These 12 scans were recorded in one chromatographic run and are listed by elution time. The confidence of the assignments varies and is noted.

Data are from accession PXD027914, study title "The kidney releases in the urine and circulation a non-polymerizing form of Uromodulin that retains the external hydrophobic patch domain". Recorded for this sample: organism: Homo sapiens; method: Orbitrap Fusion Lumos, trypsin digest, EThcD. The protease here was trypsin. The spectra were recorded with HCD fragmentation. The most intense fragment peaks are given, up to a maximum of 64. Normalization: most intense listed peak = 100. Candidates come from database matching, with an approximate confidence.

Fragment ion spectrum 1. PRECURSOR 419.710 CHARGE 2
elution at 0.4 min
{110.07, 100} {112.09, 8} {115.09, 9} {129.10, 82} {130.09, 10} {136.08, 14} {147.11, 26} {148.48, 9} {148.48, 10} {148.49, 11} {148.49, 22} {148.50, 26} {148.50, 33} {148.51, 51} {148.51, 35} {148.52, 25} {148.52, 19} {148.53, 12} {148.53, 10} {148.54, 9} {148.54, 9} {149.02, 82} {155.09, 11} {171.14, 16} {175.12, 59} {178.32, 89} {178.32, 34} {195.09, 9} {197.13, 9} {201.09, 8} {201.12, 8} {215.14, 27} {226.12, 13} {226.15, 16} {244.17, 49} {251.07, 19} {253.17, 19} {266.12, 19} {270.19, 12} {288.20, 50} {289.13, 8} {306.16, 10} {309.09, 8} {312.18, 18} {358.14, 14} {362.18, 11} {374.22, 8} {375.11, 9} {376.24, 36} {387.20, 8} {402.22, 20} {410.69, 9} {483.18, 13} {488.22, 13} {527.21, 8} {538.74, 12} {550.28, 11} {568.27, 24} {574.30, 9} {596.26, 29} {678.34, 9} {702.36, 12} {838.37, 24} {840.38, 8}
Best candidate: unassigned

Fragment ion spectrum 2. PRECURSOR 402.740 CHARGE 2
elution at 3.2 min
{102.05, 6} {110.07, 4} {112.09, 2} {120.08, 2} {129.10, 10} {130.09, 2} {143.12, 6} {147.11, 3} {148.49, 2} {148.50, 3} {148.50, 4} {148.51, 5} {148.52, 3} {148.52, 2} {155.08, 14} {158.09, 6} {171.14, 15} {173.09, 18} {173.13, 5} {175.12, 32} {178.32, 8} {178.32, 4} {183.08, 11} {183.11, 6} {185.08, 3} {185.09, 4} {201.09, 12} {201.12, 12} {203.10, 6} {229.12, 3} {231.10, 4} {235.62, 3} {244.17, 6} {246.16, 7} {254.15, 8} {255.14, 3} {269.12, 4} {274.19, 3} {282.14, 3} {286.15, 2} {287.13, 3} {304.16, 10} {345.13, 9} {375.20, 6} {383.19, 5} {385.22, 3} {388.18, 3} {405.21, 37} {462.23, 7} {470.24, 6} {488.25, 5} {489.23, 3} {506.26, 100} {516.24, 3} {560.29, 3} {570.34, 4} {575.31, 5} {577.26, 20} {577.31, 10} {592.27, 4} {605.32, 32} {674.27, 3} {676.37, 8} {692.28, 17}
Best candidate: KVYAAPR, probability 0.55
Interpreted peaks:
{102.05, 6}(n/a) {110.07, 4}(n/a) {112.09, 2}(Imm-R-NH3) {120.08, 2}(n/a) {129.10, 10}(n/a) {130.09, 2}(n/a) {143.12, 6}(n/a) {147.11, 3}(n/a) {148.49, 2}(n/a) {148.50, 3}(n/a) {148.50, 4}(n/a) {148.51, 5}(n/a) {148.52, 3}(n/a) {148.52, 2}(n/a) {155.08, 14}(n/a) {158.09, 6}(y1-NH3) {171.14, 15}(n/a) {173.09, 18}(n/a) {173.13, 5}(n/a) {175.12, 32}(y1) {178.32, 8}(n/a) {178.32, 4}(n/a) {183.08, 11}(n/a) {183.11, 6}(n/a) {185.08, 3}(n/a) {185.09, 4}(n/a) {201.09, 12}(n/a) {201.12, 12}(n/a) {203.10, 6}(n/a) {229.12, 3}(n/a) {231.10, 4}(n/a) {235.62, 3}(n/a) {244.17, 6}(n/a) {246.16, 7}(n/a) {254.15, 8}(n/a) {255.14, 3}(y2-NH3) {269.12, 4}(n/a) {274.19, 3}(n/a) {282.14, 3}(n/a) {286.15, 2}(n/a) {287.13, 3}(n/a) {304.16, 10}(n/a) {345.13, 9}(n/a) {375.20, 6}(n/a) {383.19, 5}(n/a) {385.22, 3}(n/a) {388.18, 3}(n/a) {405.21, 37}(n/a) {462.23, 7}(n/a) {470.24, 6}(n/a) {488.25, 5}(n/a) {489.23, 3}(n/a) {506.26, 100}(n/a) {516.24, 3}(n/a) {560.29, 3}(y5-NH3) {570.34, 4}(n/a) {575.31, 5}(n/a) {577.26, 20}(n/a) {577.31, 10}(y5) {592.27, 4}(n/a) {605.32, 32}(n/a) {674.27, 3}(n/a) {676.37, 8}(y6) {692.28, 17}(n/a)

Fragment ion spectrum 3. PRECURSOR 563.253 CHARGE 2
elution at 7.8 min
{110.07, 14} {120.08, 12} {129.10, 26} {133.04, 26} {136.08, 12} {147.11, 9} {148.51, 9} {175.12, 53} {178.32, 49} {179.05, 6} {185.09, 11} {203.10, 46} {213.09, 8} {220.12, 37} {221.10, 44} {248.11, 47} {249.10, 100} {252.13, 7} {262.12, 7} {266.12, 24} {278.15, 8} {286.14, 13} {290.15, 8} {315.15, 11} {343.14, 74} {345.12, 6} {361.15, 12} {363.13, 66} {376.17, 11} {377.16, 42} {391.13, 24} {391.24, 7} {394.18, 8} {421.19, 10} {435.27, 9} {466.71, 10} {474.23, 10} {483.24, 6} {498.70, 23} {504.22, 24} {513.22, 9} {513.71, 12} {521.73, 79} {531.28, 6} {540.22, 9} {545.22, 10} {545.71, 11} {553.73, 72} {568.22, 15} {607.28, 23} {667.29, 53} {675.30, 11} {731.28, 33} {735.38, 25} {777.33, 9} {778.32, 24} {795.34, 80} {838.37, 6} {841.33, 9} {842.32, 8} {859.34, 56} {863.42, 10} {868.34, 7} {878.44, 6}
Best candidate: not identified

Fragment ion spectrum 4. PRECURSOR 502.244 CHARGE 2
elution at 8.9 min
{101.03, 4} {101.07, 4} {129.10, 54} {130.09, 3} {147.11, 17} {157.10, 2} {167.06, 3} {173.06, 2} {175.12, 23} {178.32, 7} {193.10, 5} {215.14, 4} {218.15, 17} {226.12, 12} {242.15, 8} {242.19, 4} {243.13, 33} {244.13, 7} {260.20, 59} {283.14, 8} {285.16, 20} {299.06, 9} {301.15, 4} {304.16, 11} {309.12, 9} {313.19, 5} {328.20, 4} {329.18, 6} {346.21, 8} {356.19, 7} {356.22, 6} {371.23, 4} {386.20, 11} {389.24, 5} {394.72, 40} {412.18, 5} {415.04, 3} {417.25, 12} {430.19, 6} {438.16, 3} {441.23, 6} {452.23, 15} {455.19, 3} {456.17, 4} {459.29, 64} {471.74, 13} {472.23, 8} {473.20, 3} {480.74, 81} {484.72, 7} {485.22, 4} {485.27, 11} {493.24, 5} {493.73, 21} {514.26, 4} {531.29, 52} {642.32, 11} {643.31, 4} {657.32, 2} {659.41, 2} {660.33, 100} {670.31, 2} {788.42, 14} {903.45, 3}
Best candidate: GSDNVNLER, probability 0.70
Interpreted peaks:
{101.03, 4}(n/a) {101.07, 4}(n/a) {129.10, 54}(n/a) {130.09, 3}(n/a) {147.11, 17}(n/a) {157.10, 2}(n/a) {167.06, 3}(n/a) {173.06, 2}(n/a) {175.12, 23}(y1) {178.32, 7}(n/a) {193.10, 5}(n/a) {215.14, 4}(n/a) {218.15, 17}(n/a) {226.12, 12}(n/a) {242.15, 8}(n/a) {242.19, 4}(n/a) {243.13, 33}(n/a) {244.13, 7}(n/a) {260.20, 59}(n/a) {283.14, 8}(n/a) {285.16, 20}(n/a) {299.06, 9}(n/a) {301.15, 4}(n/a) {304.16, 11}(y2) {309.12, 9}(n/a) {313.19, 5}(n/a) {328.20, 4}(n/a) {329.18, 6}(n/a) {346.21, 8}(n/a) {356.19, 7}(n/a) {356.22, 6}(n/a) {371.23, 4}(n/a) {386.20, 11}(n/a) {389.24, 5}(n/a) {394.72, 40}(n/a) {412.18, 5}(n/a) {415.04, 3}(n/a) {417.25, 12}(y3) {430.19, 6}(n/a) {438.16, 3}(n/a) {441.23, 6}(n/a) {452.23, 15}(n/a) {455.19, 3}(b5-H2O) {456.17, 4}(b5-NH3) {459.29, 64}(n/a) {471.74, 13}(n/a) {472.23, 8}(n/a) {473.20, 3}(b5) {480.74, 81}(n/a) {484.72, 7}(n/a) {485.22, 4}(n/a) {485.27, 11}(n/a) {493.24, 5}(prec-H2O^2) {493.73, 21}(prec-NH3^2) {514.26, 4}(y4-NH3) {531.29, 52}(y4) {642.32, 11}(n/a) {643.31, 4}(n/a) {657.32, 2}(n/a) {659.41, 2}(n/a) {660.33, 100}(n/a) {670.31, 2}(n/a) {788.42, 14}(n/a) {903.45, 3}(n/a)

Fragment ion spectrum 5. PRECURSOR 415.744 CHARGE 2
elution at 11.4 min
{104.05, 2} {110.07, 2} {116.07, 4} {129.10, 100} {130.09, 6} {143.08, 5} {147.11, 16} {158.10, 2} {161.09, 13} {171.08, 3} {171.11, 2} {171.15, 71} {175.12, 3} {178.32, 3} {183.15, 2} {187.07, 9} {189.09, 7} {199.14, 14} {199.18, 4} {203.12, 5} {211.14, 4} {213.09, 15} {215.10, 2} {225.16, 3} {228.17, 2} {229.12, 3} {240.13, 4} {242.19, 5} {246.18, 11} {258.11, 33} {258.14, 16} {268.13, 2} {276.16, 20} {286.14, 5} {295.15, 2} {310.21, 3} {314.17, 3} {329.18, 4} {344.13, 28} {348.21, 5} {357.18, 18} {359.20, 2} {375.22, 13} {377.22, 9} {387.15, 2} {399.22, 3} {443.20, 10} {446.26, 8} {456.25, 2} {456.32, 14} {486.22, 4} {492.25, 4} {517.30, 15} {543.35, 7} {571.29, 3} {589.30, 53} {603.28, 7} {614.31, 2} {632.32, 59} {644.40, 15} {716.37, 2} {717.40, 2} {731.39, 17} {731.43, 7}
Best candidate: LKPDMVK, probability 0.98
Formula: C37H67N9O10S
Interpreted peaks:
{104.05, 2}(Imm-M) {110.07, 2}(n/a) {116.07, 4}(n/a) {129.10, 100}(y1-H2O) {130.09, 6}(y1-NH3) {143.08, 5}(n/a) {147.11, 16}(y1) {158.10, 2}(n/a) {161.09, 13}(n/a) {171.08, 3}(n/a) {171.11, 2}(n/a) {171.15, 71}(n/a) {175.12, 3}(n/a) {178.32, 3}(n/a) {183.15, 2}(n/a) {187.07, 9}(n/a) {189.09, 7}(n/a) {199.14, 14}(n/a) {199.18, 4}(n/a) {203.12, 5}(n/a) {211.14, 4}(n/a) {213.09, 15}(n/a) {215.10, 2}(n/a) {225.16, 3}(b2-NH3) {228.17, 2}(y2-H2O) {229.12, 3}(n/a) {240.13, 4}(n/a) {242.19, 5}(b2) {246.18, 11}(y2) {258.11, 33}(n/a) {258.14, 16}(n/a) {268.13, 2}(n/a) {276.16, 20}(n/a) {286.14, 5}(n/a) {295.15, 2}(y5^2) {310.21, 3}(n/a) {314.17, 3}(n/a) {329.18, 4}(n/a) {344.13, 28}(n/a) {348.21, 5}(n/a) {357.18, 18}(n/a) {359.20, 2}(y6^2) {375.22, 13}(n/a) {377.22, 9}(y3) {387.15, 2}(n/a) {399.22, 3}(n/a) {443.20, 10}(n/a) {446.26, 8}(n/a) {456.25, 2}(n/a) {456.32, 14}(n/a) {486.22, 4}(n/a) {492.25, 4}(y4) {517.30, 15}(n/a) {543.35, 7}(n/a) {571.29, 3}(y5-H2O) {589.30, 53}(y5) {603.28, 7}(n/a) {614.31, 2}(n/a) {632.32, 59}(n/a) {644.40, 15}(n/a) {716.37, 2}(n/a) {717.40, 2}(y6) {731.39, 17}(n/a) {731.43, 7}(n/a)
Further peaks fit a co-eluting peptide: VVDAAVEK/2 at m/z 415.74, with b2 199.14, y2 276.16, b3 314.17, y3 375.22, y4 446.26, b5 456.25, y5 517.30, y6 632.32, y7 731.39

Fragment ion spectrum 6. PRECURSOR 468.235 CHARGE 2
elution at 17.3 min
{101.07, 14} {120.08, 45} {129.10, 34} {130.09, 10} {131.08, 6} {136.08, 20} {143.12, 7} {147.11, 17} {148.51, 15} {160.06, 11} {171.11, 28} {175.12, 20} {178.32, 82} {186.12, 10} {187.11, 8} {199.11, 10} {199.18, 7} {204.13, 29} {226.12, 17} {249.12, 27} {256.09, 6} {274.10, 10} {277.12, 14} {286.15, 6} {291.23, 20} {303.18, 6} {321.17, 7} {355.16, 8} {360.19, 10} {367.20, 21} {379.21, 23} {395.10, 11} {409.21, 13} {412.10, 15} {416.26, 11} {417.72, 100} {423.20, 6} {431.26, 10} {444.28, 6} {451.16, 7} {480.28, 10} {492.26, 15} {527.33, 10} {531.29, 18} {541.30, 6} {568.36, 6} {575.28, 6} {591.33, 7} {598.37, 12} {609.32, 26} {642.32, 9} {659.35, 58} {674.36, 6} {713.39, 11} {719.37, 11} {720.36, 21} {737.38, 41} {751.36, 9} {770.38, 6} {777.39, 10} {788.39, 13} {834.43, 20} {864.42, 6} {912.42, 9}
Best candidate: FEQDIQR, probability 0.95
Formula: C40H62N12O14
Interpreted peaks:
{101.07, 14}(Imm-Q) {120.08, 45}(Imm-F) {129.10, 34}(n/a) {130.09, 10}(n/a) {131.08, 6}(n/a) {136.08, 20}(n/a) {143.12, 7}(n/a) {147.11, 17}(n/a) {148.51, 15}(n/a) {160.06, 11}(n/a) {171.11, 28}(n/a) {175.12, 20}(y1) {178.32, 82}(n/a) {186.12, 10}(n/a) {187.11, 8}(n/a) {199.11, 10}(n/a) {199.18, 7}(n/a) {204.13, 29}(n/a) {226.12, 17}(n/a) {249.12, 27}(a2) {256.09, 6}(n/a) {274.10, 10}(n/a) {277.12, 14}(b2) {286.15, 6}(y2-NH3) {291.23, 20}(n/a) {303.18, 6}(y2) {321.17, 7}(y5-H2O^2) {355.16, 8}(n/a) {360.19, 10}(n/a) {367.20, 21}(n/a) {379.21, 23}(n/a) {395.10, 11}(n/a) {409.21, 13}(n/a) {412.10, 15}(n/a) {416.26, 11}(y3) {417.72, 100}(n/a) {423.20, 6}(n/a) {431.26, 10}(n/a) {444.28, 6}(n/a) {451.16, 7}(n/a) {480.28, 10}(n/a) {492.26, 15}(n/a) {527.33, 10}(n/a) {531.29, 18}(y4) {541.30, 6}(n/a) {568.36, 6}(n/a) {575.28, 6}(n/a) {591.33, 7}(n/a) {598.37, 12}(n/a) {609.32, 26}(n/a) {642.32, 9}(y5-NH3) {659.35, 58}(y5) {674.36, 6}(n/a) {713.39, 11}(n/a) {719.37, 11}(n/a) {720.36, 21}(n/a) {737.38, 41}(n/a) {751.36, 9}(n/a) {770.38, 6}(y6-H2O) {777.39, 10}(n/a) {788.39, 13}(y6) {834.43, 20}(n/a) {864.42, 6}(n/a) {912.42, 9}(n/a)
Further peaks fit a co-eluting peptide: TPQELYGK/2 at m/z 468.25, with y1 147.11, b2 199.11, y2 204.13, y3 367.20, y4 480.28, y5 609.32, y6 737.38, y7 834.43

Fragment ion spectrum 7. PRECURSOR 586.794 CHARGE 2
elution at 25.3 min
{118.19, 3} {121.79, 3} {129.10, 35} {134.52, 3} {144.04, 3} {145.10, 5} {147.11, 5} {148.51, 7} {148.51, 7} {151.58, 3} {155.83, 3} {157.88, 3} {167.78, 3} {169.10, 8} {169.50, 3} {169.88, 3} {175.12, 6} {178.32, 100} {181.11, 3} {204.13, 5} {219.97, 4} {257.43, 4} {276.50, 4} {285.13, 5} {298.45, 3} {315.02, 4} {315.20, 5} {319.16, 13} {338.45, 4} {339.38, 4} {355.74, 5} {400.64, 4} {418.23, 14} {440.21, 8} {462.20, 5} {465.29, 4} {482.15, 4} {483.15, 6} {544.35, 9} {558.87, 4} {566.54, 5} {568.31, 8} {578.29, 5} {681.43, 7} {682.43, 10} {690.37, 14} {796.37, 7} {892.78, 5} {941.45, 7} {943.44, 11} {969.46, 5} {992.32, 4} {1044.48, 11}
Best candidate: KTFMSTC[+57.0215]LKG, probability 0.90
Formula: C50H85N13O15S2
Interpreted peaks:
{118.19, 3}(n/a) {121.79, 3}(n/a) {129.10, 35}(n/a) {134.52, 3}(n/a) {144.04, 3}(n/a) {145.10, 5}(n/a) {147.11, 5}(n/a) {148.51, 7}(n/a) {148.51, 7}(n/a) {151.58, 3}(n/a) {155.83, 3}(n/a) {157.88, 3}(n/a) {167.78, 3}(n/a) {169.10, 8}(n/a) {169.50, 3}(n/a) {169.88, 3}(n/a) {175.12, 6}(n/a) {178.32, 100}(n/a) {181.11, 3}(n/a) {204.13, 5}(y2) {219.97, 4}(n/a) {257.43, 4}(n/a) {276.50, 4}(n/a) {285.13, 5}(n/a) {298.45, 3}(n/a) {315.02, 4}(n/a) {315.20, 5}(n/a) {319.16, 13}(n/a) {338.45, 4}(n/a) {339.38, 4}(n/a) {355.74, 5}(n/a) {400.64, 4}(n/a) {418.23, 14}(n/a) {440.21, 8}(n/a) {462.20, 5}(n/a) {465.29, 4}(n/a) {482.15, 4}(n/a) {483.15, 6}(n/a) {544.35, 9}(n/a) {558.87, 4}(n/a) {566.54, 5}(n/a) {568.31, 8}(n/a) {578.29, 5}(y5) {681.43, 7}(n/a) {682.43, 10}(n/a) {690.37, 14}(n/a) {796.37, 7}(y7) {892.78, 5}(n/a) {941.45, 7}(a8) {943.44, 11}(y8) {969.46, 5}(b8) {992.32, 4}(n/a) {1044.48, 11}(y9)

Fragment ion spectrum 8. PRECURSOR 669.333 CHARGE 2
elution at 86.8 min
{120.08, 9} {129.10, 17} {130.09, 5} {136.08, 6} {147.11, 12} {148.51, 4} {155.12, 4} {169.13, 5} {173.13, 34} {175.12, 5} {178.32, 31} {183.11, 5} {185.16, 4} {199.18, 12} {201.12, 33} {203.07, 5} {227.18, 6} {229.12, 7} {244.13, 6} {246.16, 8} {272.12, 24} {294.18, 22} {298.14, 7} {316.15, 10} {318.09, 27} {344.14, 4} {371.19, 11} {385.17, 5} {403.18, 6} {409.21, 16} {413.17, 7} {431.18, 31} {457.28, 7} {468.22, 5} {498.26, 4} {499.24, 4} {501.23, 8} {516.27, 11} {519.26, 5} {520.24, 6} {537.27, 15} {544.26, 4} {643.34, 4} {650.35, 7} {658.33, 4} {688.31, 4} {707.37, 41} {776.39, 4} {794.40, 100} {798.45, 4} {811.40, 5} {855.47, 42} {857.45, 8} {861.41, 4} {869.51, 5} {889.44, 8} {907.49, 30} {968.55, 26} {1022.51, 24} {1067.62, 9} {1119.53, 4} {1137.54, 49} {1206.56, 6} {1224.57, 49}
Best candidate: unidentified
Some peaks fit a peptide that may have been co-isolated: DGVVLGQPVLDAR/2 at m/z 669.87, with y1 175.12, y2 246.16, b3 272.12, b4 371.19, y7 798.45, y8 855.47, y9 968.55, y10 1067.62

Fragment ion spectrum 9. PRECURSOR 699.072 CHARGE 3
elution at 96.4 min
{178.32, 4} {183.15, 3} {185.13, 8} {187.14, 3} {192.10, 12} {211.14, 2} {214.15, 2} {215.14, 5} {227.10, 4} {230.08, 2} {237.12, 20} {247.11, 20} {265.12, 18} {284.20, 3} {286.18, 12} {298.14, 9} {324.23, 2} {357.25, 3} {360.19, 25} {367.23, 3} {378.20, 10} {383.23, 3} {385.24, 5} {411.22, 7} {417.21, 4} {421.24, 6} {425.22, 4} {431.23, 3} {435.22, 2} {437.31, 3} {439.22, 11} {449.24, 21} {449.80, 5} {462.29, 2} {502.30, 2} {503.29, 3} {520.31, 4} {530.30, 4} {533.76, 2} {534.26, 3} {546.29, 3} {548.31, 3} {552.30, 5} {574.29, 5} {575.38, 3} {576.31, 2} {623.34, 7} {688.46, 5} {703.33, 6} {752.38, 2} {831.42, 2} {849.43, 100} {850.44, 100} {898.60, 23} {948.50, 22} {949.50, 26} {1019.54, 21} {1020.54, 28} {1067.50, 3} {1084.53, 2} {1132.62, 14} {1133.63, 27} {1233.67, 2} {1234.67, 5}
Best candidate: QLSKEPETNGIPIIIITTK, probability 0.85
Formula: C94H163N23O30
Interpreted peaks:
{178.32, 4}(n/a) {183.15, 3}(n/a) {185.13, 8}(n/a) {187.14, 3}(n/a) {192.10, 12}(n/a) {211.14, 2}(n/a) {214.15, 2}(a2) {215.14, 5}(n/a) {227.10, 4}(n/a) {230.08, 2}(n/a) {237.12, 20}(n/a) {247.11, 20}(n/a) {265.12, 18}(n/a) {284.20, 3}(n/a) {286.18, 12}(n/a) {298.14, 9}(n/a) {324.23, 2}(n/a) {357.25, 3}(n/a) {360.19, 25}(n/a) {367.23, 3}(n/a) {378.20, 10}(n/a) {383.23, 3}(n/a) {385.24, 5}(n/a) {411.22, 7}(n/a) {417.21, 4}(n/a) {421.24, 6}(n/a) {425.22, 4}(n/a) {431.23, 3}(n/a) {435.22, 2}(n/a) {437.31, 3}(n/a) {439.22, 11}(n/a) {449.24, 21}(n/a) {449.80, 5}(y8^2) {462.29, 2}(y4) {502.30, 2}(n/a) {503.29, 3}(n/a) {520.31, 4}(n/a) {530.30, 4}(n/a) {533.76, 2}(b10-H2O^2) {534.26, 3}(b10-NH3^2) {546.29, 3}(n/a) {548.31, 3}(n/a) {552.30, 5}(n/a) {574.29, 5}(n/a) {575.38, 3}(y5) {576.31, 2}(n/a) {623.34, 7}(n/a) {688.46, 5}(y6) {703.33, 6}(n/a) {752.38, 2}(n/a) {831.42, 2}(n/a) {849.43, 100}(n/a) {850.44, 100}(n/a) {898.60, 23}(y8) {948.50, 22}(n/a) {949.50, 26}(n/a) {1019.54, 21}(n/a) {1020.54, 28}(n/a) {1067.50, 3}(b10-NH3) {1084.53, 2}(b10) {1132.62, 14}(n/a) {1133.63, 27}(n/a) {1233.67, 2}(n/a) {1234.67, 5}(n/a)
Further peaks fit a co-eluting peptide: YTLAVPEALYEK/2 at m/z 698.87, with b2 265.12, b3 378.20, y3 439.22, b4 449.24, b5 548.31, y4 552.30, y5 623.34, y6 752.38, y7 849.43, y8 948.50, y9 1019.54, y10 1132.62, y11 1233.67

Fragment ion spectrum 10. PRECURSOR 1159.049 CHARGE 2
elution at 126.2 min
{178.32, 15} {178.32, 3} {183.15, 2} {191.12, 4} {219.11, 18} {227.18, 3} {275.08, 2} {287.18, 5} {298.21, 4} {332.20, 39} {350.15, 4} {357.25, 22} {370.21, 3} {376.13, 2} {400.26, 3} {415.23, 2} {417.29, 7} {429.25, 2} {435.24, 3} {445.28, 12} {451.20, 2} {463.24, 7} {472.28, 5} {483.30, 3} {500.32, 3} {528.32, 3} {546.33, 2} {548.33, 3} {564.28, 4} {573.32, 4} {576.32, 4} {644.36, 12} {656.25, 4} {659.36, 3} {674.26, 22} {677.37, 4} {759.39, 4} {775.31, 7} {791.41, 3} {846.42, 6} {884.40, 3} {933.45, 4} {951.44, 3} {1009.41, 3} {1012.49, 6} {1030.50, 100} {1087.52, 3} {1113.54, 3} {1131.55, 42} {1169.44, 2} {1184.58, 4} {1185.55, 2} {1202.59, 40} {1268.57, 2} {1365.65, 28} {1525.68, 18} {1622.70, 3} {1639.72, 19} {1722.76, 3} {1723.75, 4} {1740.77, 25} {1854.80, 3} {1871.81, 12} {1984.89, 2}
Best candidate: unidentified

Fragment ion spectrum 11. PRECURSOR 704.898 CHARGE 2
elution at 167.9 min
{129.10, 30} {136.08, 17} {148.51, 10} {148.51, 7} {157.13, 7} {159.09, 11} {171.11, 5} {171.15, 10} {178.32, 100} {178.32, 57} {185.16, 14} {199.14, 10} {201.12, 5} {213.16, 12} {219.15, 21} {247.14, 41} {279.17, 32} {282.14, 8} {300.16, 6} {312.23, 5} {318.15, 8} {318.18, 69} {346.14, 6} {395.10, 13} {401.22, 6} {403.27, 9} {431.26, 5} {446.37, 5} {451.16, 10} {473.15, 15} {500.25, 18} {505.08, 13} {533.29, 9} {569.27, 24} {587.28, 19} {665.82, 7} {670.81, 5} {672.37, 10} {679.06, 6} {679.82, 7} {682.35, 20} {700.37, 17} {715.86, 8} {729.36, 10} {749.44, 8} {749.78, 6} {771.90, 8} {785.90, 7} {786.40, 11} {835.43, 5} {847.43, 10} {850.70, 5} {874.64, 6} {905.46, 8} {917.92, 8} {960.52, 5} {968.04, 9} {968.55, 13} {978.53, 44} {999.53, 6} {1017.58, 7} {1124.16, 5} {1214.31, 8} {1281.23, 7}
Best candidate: unidentified

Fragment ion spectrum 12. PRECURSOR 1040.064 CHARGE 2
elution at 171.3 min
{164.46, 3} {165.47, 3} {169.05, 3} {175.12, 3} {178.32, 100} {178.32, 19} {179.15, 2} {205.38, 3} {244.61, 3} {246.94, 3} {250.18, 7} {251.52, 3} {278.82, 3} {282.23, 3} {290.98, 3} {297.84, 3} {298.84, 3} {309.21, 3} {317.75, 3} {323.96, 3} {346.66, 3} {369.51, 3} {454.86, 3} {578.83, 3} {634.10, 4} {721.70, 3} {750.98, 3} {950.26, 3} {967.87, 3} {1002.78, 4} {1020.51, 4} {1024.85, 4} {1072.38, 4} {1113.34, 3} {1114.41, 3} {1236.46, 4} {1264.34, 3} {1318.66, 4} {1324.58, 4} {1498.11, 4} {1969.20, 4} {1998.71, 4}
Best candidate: unidentified